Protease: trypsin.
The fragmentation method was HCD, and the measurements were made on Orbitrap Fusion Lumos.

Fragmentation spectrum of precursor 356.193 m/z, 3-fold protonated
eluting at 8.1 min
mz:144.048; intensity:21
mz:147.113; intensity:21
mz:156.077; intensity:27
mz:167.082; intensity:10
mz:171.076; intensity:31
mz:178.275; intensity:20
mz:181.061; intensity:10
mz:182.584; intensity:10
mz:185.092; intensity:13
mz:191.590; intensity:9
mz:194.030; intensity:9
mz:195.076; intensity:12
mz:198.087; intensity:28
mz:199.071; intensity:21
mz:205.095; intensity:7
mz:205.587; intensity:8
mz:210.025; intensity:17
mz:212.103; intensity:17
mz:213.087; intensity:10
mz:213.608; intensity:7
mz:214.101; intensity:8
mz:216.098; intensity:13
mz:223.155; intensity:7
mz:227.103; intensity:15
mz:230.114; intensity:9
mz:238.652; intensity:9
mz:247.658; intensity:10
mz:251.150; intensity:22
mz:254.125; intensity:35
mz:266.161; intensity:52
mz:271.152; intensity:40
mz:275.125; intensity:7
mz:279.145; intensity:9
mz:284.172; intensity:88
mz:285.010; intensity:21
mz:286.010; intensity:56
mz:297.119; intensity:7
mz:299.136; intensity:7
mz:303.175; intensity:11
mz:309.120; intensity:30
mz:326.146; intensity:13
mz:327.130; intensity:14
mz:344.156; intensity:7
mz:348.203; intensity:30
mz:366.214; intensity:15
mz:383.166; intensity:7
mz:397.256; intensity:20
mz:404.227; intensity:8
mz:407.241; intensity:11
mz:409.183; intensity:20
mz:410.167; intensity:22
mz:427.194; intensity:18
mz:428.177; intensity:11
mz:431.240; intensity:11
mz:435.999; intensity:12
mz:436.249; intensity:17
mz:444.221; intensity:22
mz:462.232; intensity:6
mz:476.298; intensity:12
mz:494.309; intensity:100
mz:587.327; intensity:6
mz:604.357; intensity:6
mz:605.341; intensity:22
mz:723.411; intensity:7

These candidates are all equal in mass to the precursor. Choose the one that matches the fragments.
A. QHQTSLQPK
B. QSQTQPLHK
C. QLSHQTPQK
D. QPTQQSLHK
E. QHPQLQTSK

It is B, QSQTQPLHK. Per candidate, the matched b and y ions number 1 for A, 8 for B, 1 for C, 3 for D and 1 for E.

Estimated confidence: very strong, 99%
Matched peaks: 147.113 y1, 198.087 b2-H2O, 199.071 b2-NH3, 216.098 b2, 247.658 y4++, 266.161 y2-H2O, 284.172 y2, 303.175 y5-NH3++, 326.146 b3-H2O, 327.130 b3-NH3, 344.156 b3, 348.203 internal PLH, 397.256 y3, 427.194 b4-H2O, 428.177 b4-NH3, 476.298 y4-H2O, 494.309 y4, 605.341 y5-NH3, 723.411 y6